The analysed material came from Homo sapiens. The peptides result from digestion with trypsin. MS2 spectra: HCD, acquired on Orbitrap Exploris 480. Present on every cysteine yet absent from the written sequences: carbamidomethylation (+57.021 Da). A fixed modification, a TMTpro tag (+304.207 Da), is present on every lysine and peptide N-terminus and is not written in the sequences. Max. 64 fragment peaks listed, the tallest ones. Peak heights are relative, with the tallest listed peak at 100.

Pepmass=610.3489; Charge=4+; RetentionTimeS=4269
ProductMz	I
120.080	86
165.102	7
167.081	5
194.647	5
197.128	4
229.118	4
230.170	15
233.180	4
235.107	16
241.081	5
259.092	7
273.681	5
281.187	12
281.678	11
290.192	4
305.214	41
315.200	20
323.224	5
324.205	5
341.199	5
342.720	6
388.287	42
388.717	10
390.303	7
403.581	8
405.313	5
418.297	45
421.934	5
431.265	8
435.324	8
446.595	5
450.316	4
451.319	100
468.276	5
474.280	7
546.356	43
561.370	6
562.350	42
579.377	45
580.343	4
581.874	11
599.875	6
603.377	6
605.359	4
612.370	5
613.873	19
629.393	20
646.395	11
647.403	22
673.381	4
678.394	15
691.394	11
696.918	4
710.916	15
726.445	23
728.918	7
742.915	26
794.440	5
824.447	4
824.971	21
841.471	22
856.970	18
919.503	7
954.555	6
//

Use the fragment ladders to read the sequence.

The 4+ precursor at m/z 610.3489 corresponds to a neutral mass of 2437.366 Da.

y series | from C-terminus | start H2O + H+ (19.018):
y1 451.319: +432.301 = K(+304.21)
y2 579.377: +128.058 = Q
y3 726.445: +147.068 = F
y4 841.471: +115.026 = D
y5 954.555: +113.084 = L/I
Last y ion to whole peptide (MH+): 1483.82 = unidentified residues

b ladder from the N-terminus, baseline proton = 1.007:
b1 418.297: +417.290 = L/I with the terminal +304.21
b2 546.356: +128.059 = Q
b3 647.403: +101.047 = T
b4 794.440: +147.037 = M(+15.99)

The complement of y 954.555 lies 690.39 from b 794.440: unidentified residues

From these steps alone: LQTM(ox)(690.39 Da)LDFQK. Mass does not tell L from I, so L stands for either.

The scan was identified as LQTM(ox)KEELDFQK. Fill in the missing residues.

- K(tmtpro)EE: calculated 690.387, observed 690.39
Its calculated mass is 2437.371 Da, and the precursor gives 2437.366.

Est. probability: 0.99
Fragment matches:
y1	451.319
imm(F)	120.080
b1	418.297
y2	579.377
b2	546.356
y2-17	562.350
tag ion	305.214
b7(2+)	742.915
y3	726.445
b3	647.403
y4	841.471
b3-18	629.393
b5(2+)	613.873
b9(2+)	856.970
b6(2+)	678.394
y2-17(2+)	281.678
int. KEE	691.394
a1	390.303
int. EE	259.092
y5	954.555
y2-18	561.370
int. EE-18	241.081
b4	794.440
int. M(ox)K	580.343
y2(2+)	290.192
b5-17(2+)	605.359
int. KEE-18	673.381
int. LD	229.118
y4-17	824.447